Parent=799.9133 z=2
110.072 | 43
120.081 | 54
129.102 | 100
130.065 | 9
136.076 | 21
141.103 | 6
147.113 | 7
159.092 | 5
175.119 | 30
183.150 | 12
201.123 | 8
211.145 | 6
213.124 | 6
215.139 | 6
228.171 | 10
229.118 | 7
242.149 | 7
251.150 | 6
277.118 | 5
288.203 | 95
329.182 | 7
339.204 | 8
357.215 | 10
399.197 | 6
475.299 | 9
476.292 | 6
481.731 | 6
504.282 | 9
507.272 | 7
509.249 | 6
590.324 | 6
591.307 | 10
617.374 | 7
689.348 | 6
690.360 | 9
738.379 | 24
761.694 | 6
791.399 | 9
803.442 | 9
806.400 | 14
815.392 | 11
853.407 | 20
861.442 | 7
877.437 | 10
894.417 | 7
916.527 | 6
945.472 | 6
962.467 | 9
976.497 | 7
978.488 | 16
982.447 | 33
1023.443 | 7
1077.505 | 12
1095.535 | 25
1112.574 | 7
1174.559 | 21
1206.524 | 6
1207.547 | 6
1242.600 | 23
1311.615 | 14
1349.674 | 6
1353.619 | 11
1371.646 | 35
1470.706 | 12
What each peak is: y1 175.119, y2 288.203, y5 591.307, y6 738.379, y7 853.407, y8 982.447, y10 1242.600, y11 1371.646, y12 1470.706, b2 228.171, b3 357.215, b4 504.282, b5 617.374, b7 861.442, b9 1095.535, b11 1311.615, b2-NH3 211.145, b3-H2O 339.204, precursor-NH3 2+ 791.399, int. VE-CO 201.123, int. VE 229.118, int. EF 277.118, F immonium 120.081
Best hit: KVEFLEDFSTDIR 0.90
Modifications: none; Calculated mass: 1597.7988 Da; Backbone bonds with an ion: 11 of 12; Neutral mass: 1597.812 Da; Residues the ladder does not order: T10-D11

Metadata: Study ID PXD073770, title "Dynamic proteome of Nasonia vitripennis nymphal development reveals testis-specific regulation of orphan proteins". Sample organism: Nasonia vitripennis. Protein digestion was performed with trypsin. The spectra were recorded on Q Exactive HF.